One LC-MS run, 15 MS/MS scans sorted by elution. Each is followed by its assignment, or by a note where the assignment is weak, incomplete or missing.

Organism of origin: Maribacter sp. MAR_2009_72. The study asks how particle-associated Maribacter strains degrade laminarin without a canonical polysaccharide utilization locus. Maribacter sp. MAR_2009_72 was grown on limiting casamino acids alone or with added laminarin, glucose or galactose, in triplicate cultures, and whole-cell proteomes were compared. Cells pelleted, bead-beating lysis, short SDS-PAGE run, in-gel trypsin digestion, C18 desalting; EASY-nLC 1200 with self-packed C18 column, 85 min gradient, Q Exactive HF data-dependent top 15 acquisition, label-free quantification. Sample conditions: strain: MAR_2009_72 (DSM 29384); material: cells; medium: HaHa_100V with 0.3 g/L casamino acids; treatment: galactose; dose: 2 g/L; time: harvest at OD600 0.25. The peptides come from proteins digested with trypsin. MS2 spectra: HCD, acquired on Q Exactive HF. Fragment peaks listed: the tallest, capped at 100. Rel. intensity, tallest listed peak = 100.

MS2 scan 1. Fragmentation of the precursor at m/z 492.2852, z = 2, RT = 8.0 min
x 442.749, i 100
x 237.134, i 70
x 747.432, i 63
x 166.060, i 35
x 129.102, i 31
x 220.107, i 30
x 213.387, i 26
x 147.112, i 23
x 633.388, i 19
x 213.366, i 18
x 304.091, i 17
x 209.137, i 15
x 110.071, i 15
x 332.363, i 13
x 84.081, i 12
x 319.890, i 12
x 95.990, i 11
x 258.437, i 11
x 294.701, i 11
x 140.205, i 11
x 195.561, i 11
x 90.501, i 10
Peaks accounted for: 147.112 y1; 633.388 y6; 747.432 y7; 442.749 y8^2; 237.134 b2; 129.102 y1-H2O; 209.137 a2; 84.081 immonium K-NH3; 110.071 immonium H
Top hit: VHNSLTGKK (confidence 90%)

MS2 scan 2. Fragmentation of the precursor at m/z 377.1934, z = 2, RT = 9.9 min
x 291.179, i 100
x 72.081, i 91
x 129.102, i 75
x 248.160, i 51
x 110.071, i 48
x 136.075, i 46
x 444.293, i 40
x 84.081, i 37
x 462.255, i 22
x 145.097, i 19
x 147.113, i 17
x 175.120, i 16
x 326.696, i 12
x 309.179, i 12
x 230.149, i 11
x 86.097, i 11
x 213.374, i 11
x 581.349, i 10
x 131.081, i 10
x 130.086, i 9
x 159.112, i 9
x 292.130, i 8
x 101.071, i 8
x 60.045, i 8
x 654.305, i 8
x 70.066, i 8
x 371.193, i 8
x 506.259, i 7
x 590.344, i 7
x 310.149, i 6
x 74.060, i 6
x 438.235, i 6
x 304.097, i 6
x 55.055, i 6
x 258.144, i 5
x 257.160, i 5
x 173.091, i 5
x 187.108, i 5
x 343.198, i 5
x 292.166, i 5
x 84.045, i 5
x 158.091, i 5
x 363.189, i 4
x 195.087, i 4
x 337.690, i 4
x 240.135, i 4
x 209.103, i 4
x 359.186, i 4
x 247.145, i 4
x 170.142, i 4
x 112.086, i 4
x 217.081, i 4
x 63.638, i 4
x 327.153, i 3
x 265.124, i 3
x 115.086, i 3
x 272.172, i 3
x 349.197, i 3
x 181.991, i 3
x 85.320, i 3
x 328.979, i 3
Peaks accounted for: no ion series assigned
Top hit: unassigned

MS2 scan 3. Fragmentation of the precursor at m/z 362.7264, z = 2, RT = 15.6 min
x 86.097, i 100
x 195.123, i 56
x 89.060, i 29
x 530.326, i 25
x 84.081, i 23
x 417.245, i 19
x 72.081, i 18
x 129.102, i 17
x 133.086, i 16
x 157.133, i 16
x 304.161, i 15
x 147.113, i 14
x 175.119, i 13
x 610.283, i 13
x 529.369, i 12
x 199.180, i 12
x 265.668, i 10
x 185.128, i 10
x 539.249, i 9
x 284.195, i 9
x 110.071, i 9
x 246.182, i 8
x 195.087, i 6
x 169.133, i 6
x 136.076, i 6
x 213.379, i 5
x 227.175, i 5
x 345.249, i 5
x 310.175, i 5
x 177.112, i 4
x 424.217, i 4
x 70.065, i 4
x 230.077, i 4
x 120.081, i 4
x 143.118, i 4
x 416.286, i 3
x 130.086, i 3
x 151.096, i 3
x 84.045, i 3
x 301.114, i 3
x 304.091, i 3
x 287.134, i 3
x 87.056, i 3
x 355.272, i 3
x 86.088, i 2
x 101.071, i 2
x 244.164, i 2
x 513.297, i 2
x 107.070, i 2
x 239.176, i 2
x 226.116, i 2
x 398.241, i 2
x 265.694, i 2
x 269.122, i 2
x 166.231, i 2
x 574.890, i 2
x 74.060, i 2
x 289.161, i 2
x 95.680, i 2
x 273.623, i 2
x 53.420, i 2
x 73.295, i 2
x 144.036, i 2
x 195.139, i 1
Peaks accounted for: no ion series assigned
Top hit: none found

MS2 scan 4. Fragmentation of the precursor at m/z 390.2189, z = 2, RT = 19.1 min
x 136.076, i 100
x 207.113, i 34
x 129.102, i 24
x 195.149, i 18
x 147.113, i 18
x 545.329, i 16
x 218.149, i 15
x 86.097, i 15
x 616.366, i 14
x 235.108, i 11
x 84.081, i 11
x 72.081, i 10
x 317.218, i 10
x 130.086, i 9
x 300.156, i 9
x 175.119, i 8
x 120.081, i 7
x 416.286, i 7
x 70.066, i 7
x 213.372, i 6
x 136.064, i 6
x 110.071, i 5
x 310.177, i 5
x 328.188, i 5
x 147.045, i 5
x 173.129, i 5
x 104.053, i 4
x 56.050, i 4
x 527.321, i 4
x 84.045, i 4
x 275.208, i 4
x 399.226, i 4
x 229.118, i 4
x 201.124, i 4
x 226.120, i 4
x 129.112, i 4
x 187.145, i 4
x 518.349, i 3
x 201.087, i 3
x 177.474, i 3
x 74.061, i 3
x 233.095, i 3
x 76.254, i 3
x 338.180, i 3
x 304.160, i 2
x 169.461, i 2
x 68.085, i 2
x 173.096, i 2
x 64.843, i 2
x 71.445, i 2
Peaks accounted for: 147.113 y1; 218.149 y2; 545.329 y5; 616.366 y6; 235.108 b2; 129.102 y1-H2O; 130.086 y1-NH3; 201.124 y2-NH3; 527.321 y5-H2O; 207.113 a2; 229.118 internal-DI; 300.156 internal-DIA; 328.188 internal-VDI; 399.226 internal-AVDI; 72.081 immonium V; 84.081 immonium K-NH3; 86.097 immonium L/I; 136.076 immonium Y
Top hit: YAVDIAK (confidence 25%); else YAVDLAK (confidence 25%)

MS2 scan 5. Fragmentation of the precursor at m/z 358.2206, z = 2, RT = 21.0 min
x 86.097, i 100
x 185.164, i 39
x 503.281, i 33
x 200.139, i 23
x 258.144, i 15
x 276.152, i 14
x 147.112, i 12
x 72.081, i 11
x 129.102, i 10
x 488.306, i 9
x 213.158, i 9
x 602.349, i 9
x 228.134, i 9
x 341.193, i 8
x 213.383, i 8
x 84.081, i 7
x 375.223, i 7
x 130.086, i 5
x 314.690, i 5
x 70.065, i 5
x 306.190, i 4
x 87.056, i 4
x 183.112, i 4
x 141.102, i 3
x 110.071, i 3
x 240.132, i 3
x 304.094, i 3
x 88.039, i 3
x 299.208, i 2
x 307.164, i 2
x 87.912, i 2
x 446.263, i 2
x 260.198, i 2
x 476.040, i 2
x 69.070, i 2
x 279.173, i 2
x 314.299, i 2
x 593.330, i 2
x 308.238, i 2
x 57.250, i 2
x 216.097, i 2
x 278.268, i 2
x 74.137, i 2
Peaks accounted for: 147.112 y1; 276.152 y2; 446.263 y4; 503.281 y5; 602.349 y6; 213.158 b2; 129.102 y1-H2O; 130.086 y1-NH3; 258.144 y2-H2O; 185.164 a2; 228.134 internal-GGL; 72.081 immonium V; 84.081 immonium K-NH3; 86.097 immonium L/I
Top hit: IVGGLEK (confidence 85%)

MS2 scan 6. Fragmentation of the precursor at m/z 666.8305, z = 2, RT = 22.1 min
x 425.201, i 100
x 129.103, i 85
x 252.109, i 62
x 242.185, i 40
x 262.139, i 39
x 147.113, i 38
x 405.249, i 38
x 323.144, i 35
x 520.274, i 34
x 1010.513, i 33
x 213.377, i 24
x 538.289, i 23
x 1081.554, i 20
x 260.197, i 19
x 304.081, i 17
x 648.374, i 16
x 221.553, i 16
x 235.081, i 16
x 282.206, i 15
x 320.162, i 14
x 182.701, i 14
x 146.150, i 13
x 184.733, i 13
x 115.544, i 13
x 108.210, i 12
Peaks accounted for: 147.113 y1; 260.197 y2; 1010.513 y10; 1081.554 y11; 252.109 b2; 323.144 b3; 129.103 y1-H2O; 242.185 y2-H2O; 235.081 b2-NH3
Top hit: NHAYGAVASSDLK (confidence 90%)

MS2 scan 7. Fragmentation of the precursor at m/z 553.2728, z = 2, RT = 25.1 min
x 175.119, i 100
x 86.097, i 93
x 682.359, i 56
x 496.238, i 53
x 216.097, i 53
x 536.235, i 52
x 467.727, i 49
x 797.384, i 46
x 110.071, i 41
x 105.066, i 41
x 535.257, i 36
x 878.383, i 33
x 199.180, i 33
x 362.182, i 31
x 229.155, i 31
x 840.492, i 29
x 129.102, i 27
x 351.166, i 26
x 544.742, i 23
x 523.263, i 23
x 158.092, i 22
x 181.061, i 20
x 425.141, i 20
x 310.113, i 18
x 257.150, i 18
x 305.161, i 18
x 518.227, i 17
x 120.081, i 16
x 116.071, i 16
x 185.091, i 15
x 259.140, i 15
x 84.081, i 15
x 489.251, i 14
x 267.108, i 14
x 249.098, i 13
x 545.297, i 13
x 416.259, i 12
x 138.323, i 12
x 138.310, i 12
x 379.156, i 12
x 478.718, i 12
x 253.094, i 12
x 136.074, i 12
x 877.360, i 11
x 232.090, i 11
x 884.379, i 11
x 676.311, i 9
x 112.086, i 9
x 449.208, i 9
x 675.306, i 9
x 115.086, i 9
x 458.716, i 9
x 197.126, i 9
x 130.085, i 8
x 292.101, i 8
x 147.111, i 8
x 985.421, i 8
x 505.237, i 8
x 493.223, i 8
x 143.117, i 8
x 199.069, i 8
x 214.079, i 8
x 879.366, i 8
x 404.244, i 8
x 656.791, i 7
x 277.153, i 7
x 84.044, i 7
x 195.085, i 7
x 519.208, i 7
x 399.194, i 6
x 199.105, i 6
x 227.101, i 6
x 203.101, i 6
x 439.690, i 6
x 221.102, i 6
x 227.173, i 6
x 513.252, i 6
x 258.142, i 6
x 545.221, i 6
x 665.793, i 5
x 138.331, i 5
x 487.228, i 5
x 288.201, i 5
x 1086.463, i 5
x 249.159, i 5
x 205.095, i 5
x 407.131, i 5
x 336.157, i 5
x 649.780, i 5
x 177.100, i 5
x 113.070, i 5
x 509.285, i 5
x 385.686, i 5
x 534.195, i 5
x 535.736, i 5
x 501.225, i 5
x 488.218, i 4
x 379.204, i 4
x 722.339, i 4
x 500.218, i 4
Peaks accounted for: no ion series assigned
Top hit: no reliable match

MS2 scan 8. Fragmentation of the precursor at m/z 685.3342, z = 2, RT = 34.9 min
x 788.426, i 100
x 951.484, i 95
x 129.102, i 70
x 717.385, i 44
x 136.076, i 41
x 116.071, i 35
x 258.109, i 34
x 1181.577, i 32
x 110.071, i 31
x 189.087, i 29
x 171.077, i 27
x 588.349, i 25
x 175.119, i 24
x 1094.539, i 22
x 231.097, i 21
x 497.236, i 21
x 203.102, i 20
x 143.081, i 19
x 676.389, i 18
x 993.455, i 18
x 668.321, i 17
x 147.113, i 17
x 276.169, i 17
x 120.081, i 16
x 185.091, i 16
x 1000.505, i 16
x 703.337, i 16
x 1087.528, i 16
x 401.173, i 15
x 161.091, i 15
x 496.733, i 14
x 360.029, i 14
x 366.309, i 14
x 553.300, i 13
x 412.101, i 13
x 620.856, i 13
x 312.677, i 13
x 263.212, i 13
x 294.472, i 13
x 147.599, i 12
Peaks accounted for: 175.119 y1; 276.169 y2; 588.349 y5; 717.385 y6; 788.426 y7; 951.484 y8; 203.102 b2; 185.091 b2-H2O; 401.173 b4-H2O; 136.076 immonium Y
Top hit: TTSEYAEQALTR (confidence 99%)

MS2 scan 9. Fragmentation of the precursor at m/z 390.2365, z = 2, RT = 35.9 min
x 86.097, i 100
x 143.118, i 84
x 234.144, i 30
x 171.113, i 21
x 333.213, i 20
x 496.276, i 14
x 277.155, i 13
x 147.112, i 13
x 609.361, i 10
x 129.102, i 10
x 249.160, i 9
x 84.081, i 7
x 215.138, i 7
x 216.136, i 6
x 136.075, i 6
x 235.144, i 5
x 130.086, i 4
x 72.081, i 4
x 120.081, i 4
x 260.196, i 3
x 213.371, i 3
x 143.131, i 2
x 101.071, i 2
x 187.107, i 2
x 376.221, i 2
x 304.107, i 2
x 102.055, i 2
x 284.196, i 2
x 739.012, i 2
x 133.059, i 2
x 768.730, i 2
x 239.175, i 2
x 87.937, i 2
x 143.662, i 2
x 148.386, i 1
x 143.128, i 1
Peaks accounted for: 147.112 y1; 234.144 y2; 333.213 y3; 496.276 y4; 609.361 y5; 171.113 b2; 284.196 b3; 129.102 y1-H2O; 130.086 y1-NH3; 216.136 y2-H2O; 143.118 a2; 187.107 internal-VS; 249.160 internal-LY-CO; 277.155 internal-LY; 376.221 internal-LYV; 72.081 immonium V; 84.081 immonium K-NH3; 86.097 immonium L/I; 136.075 immonium Y
Top hit: GLLYVSK (confidence 85%)

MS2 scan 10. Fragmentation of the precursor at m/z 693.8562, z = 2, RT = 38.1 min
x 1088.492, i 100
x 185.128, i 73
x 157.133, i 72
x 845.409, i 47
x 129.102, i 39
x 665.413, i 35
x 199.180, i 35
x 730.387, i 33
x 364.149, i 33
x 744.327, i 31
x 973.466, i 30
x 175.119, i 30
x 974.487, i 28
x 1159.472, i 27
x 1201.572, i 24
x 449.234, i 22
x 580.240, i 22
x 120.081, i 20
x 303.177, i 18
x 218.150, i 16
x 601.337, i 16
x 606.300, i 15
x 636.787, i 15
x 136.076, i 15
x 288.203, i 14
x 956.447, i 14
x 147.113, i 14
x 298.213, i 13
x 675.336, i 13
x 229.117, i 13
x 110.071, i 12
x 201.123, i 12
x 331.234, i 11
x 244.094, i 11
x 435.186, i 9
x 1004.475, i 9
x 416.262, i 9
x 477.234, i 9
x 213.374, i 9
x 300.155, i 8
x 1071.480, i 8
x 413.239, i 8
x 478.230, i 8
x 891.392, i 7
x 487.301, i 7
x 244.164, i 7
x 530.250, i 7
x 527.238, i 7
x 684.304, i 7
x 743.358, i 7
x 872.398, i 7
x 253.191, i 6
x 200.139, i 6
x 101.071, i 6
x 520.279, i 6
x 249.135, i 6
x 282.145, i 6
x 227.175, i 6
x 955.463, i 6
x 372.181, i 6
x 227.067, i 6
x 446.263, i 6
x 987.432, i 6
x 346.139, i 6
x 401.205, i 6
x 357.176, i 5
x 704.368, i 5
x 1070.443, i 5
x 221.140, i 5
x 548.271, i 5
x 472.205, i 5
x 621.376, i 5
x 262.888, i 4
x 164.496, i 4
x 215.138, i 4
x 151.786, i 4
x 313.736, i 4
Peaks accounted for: no ion series assigned
Top hit: none found
Part of the spectrum fits: LIGDDEHGWTSR (2+), giving 175.119 y1; 227.175 b2; 606.300 y5; 743.358 y6; 872.398 y7; 987.432 y8; 1159.472 y10

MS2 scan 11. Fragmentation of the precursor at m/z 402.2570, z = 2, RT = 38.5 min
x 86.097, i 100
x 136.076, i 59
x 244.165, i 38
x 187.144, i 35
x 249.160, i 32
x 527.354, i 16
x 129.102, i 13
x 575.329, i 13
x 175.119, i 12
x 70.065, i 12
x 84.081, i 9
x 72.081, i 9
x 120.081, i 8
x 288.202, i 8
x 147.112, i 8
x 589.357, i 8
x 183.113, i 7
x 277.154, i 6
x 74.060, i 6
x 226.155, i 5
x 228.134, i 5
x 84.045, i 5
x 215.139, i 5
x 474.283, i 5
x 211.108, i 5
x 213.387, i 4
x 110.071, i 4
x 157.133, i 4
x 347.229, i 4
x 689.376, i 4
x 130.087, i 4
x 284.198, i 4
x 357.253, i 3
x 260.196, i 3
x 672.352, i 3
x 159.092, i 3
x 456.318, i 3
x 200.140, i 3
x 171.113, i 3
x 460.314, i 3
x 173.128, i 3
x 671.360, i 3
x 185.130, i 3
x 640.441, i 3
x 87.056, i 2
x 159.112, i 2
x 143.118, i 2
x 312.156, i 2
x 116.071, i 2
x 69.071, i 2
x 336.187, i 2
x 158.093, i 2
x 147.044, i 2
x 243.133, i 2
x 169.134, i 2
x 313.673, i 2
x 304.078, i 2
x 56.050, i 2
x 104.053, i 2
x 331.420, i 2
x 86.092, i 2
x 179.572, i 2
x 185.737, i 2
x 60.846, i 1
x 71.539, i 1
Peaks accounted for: 147.112 y1; 244.165 y2; 357.253 y3; 456.318 y4; 527.354 y5; 640.441 y6; 277.154 b2; 129.102 y1-H2O; 130.087 y1-NH3; 226.155 y2-H2O; 249.160 a2; 143.118 internal-AV-CO; 157.133 internal-LA-CO; 171.113 internal-AV; 185.130 internal-LA; 284.198 internal-LAV; 70.065 immonium P; 72.081 immonium V; 84.081 immonium K-NH3; 86.097 immonium L/I; 136.076 immonium Y
Top hit: YLAVLPK (confidence 95%)

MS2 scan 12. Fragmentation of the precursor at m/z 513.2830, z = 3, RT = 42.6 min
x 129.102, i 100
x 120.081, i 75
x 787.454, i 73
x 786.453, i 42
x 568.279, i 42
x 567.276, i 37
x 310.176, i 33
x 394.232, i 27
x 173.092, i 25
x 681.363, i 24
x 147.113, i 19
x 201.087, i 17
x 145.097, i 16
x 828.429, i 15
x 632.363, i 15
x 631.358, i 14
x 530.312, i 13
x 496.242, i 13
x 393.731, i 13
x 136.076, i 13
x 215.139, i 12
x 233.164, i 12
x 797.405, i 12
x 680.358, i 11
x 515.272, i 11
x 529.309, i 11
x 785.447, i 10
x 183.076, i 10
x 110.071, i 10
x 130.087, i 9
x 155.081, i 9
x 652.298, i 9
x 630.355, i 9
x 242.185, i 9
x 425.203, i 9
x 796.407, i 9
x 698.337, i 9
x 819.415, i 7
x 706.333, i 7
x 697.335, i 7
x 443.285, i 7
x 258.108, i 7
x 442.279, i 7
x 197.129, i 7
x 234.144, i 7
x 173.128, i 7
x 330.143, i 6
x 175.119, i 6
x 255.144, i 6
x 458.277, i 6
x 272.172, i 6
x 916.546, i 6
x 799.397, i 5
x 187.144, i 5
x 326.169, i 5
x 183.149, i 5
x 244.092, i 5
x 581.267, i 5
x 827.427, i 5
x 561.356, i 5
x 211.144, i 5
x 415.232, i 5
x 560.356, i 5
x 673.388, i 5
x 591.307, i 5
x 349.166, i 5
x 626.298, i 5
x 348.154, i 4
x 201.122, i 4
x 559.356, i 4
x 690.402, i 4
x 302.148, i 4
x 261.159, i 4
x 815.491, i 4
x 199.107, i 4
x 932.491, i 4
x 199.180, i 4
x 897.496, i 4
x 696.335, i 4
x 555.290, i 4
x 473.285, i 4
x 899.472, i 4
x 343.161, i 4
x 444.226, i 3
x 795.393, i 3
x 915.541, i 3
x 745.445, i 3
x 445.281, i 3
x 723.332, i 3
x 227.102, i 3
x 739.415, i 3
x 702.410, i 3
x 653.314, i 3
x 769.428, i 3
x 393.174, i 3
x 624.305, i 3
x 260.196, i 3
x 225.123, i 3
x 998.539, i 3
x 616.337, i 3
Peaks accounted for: no ion series assigned
Top hit: unknown

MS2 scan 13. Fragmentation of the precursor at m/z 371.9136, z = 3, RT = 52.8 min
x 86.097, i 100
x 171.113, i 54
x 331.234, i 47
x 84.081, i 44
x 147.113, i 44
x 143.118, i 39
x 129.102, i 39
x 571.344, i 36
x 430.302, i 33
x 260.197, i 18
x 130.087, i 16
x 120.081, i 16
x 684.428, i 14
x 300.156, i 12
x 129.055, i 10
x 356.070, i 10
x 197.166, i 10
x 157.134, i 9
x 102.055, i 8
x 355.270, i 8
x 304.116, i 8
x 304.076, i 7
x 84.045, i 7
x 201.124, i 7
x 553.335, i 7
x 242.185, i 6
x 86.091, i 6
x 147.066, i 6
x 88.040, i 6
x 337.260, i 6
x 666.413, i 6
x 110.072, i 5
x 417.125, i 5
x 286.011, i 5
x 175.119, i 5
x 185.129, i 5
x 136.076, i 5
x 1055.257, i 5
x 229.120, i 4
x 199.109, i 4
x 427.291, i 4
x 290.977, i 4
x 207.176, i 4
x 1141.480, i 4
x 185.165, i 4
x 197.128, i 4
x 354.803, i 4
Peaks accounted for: 147.113 y1; 260.197 y2; 331.234 y3; 430.302 y4; 242.185 b2; 355.270 b3; 571.344 b5; 684.428 b6; 129.102 y1-H2O; 130.087 y1-NH3; 337.260 b3-H2O; 553.335 b5-H2O; 666.413 b6-H2O; 143.118 internal-VA-CO; 157.134 internal-AL-CO; 171.113 internal-VA; 185.129 internal-AL; 201.124 internal-DL-CO; 229.120 internal-DL; 84.081 immonium K-NH3; 86.097 immonium L/I; 88.040 immonium D
Top hit: KLLTDLVALK (confidence 99%)

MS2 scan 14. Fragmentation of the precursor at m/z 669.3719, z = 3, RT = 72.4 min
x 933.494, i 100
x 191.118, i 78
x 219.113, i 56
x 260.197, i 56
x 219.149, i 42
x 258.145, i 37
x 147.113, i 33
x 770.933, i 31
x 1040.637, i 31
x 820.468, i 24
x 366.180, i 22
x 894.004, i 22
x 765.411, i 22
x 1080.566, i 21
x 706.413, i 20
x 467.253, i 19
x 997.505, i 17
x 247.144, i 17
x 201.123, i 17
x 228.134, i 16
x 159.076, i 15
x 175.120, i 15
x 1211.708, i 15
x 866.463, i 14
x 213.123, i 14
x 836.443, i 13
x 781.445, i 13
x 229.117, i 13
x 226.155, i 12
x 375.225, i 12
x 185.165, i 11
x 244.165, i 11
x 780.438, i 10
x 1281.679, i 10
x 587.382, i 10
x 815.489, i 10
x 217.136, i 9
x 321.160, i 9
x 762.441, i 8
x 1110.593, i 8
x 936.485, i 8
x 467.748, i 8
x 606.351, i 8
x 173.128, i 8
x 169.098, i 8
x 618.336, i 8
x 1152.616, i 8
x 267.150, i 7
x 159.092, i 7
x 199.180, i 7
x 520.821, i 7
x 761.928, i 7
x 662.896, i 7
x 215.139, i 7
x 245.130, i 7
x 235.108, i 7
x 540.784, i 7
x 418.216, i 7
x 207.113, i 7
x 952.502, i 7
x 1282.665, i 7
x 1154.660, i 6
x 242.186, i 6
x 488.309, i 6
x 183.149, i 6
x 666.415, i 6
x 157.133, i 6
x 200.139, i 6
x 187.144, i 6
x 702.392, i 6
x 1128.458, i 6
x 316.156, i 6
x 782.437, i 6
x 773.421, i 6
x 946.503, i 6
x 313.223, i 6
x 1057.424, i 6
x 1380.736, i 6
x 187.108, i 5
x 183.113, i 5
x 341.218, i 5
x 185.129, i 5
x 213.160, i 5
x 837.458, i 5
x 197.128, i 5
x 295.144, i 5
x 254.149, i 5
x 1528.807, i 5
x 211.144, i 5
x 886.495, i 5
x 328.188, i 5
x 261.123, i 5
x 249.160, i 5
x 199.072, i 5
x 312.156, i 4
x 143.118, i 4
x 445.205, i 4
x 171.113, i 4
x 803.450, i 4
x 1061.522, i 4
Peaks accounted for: no ion series assigned
Top hit: unidentified
Part of the spectrum fits: SAVFPAFSLGWR (2+), giving 159.076 b2; 175.120 y1; 258.145 b3; 618.336 y5; 836.443 y7; 933.494 y8; 1080.566 y9

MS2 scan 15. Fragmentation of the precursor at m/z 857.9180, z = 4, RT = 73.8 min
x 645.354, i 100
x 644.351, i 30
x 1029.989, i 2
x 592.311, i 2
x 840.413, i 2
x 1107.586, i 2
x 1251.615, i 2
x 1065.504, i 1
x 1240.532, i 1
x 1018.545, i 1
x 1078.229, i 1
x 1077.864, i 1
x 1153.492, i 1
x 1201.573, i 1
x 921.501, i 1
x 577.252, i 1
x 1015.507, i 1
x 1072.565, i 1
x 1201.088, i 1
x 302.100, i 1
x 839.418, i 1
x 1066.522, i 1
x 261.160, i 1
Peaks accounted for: no ion series assigned
Top hit: no peptide assigned